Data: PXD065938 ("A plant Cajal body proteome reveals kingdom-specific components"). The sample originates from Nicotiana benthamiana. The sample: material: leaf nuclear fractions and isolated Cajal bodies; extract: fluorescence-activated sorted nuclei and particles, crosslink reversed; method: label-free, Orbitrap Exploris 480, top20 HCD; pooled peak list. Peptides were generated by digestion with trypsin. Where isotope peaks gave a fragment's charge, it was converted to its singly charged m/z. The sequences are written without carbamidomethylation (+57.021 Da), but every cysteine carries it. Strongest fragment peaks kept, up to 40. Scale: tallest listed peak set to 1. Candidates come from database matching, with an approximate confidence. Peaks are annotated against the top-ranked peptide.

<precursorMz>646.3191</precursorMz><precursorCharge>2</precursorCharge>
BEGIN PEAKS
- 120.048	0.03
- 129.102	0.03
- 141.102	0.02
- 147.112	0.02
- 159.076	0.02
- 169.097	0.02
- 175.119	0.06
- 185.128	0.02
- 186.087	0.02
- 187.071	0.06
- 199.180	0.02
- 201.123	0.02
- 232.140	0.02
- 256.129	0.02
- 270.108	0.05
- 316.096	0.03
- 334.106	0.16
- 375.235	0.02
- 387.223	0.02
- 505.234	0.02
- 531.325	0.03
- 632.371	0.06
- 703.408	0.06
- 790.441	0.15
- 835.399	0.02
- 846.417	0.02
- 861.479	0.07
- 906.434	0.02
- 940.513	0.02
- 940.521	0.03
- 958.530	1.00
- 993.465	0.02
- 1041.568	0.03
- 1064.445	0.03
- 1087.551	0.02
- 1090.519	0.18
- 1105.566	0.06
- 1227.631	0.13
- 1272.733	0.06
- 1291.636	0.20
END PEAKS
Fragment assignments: 175.119 y1+ | 375.235 y3+ | 531.325 y5+ | 632.371 y6+ | 703.408 y7+ | 790.441 y8+ | 861.479 y9+ | 958.530 y10+ | 1105.566 y11+ | 187.071 b2+ | 334.106 b3+ | 940.521 y10-H2O+ | 1041.568 y11-CH4SO+ | 1087.551 y11-H2O+ | 270.108 b3-CH4SO+ | 316.096 b3-H2O+ | 159.076 a2+ | 1291.636 precursor+ | 141.102 PA-CO internal | 169.097 PA internal | 201.123 SL internal | 256.129 PAS internal
First choice: DAM[Oxidation]PASATGVSLR (0.99)
Elemental formula: C52H90N16O20S; Backbone bonds with an ion: 9 of 12; Protein match: Uncharacterized protein isoform X1 (LOC107794822, A0A1S4A878); Protein positions: 350-362; Measured neutral mass: 1290.624 Da; Residues the ladder does not order: D1-A2, G9-V10, S11-L12